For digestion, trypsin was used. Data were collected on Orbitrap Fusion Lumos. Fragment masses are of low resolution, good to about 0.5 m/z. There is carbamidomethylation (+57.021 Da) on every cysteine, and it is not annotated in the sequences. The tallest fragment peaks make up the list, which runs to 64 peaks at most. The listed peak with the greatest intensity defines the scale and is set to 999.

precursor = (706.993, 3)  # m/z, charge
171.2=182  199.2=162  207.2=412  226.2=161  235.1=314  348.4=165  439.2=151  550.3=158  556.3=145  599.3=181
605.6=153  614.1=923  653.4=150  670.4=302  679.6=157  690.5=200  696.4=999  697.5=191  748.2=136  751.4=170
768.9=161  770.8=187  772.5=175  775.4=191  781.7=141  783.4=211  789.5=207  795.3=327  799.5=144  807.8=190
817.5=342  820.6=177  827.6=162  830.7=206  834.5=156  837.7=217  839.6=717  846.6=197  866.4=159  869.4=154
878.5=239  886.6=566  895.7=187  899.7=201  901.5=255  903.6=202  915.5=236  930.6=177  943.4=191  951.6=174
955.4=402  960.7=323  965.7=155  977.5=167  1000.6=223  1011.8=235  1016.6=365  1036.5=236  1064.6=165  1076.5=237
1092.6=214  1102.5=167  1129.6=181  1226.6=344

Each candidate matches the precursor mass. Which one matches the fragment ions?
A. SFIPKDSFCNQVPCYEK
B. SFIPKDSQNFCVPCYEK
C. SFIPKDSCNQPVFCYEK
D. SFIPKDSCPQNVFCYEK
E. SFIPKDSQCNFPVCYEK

Option B: SFIPKDSQNFCVPCYEK. Count of matched b and y ions: 11 for A, 14 for B, 9 for C, 9 for D and 11 for E.

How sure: 99%
Interpreted peaks:
207.2,a_2
235.1,b_2
348.4,b_3
439.2,y_3
556.3,b_5-NH3
599.3,y_4
670.4,b_6-H2O
696.4,y_5
697.5,y_5 isotope
775.4,b_7
795.3,y_6
886.6,y_14++
903.6,b_8
943.4,y_15++
955.4,y_7
1016.6,y_16++
1102.5,y_8